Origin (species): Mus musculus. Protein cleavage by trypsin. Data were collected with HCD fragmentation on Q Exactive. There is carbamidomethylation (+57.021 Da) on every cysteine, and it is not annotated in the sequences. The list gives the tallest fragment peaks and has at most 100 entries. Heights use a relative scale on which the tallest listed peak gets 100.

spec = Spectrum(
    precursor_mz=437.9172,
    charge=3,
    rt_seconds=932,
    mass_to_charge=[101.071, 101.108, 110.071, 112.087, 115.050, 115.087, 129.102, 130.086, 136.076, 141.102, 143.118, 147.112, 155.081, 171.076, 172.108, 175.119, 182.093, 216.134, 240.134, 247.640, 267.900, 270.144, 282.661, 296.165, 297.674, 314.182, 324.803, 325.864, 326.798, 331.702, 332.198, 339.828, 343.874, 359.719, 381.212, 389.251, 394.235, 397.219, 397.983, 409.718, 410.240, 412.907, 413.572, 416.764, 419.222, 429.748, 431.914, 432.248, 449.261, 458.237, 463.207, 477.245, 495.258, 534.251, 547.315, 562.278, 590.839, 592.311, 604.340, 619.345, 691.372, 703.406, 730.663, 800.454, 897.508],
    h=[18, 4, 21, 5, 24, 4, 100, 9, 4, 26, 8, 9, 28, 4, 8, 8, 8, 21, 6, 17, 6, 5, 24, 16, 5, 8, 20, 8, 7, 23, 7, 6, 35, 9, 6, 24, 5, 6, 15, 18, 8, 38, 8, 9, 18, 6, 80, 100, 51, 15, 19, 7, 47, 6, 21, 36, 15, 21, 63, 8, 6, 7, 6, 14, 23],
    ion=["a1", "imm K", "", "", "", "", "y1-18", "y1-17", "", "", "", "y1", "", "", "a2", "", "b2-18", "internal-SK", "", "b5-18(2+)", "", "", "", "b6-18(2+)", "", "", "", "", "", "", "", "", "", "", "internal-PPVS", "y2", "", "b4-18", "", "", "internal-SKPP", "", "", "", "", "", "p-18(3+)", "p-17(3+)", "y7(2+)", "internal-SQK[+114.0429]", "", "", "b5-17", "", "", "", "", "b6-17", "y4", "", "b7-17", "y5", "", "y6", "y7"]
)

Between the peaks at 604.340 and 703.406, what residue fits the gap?
Difference 99.066, in line with valine (V) (residue mass 99.068).

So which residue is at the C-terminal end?
K, that is, lysine.

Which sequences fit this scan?
- QASKPPVSQK[+114.0429]K 99%

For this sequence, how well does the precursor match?
Against the calculated m/z of 437.9175, the error is -0.7 ppm.

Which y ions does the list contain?
y1, y2, y4, y5, y6 and y7.

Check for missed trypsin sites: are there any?
Zero.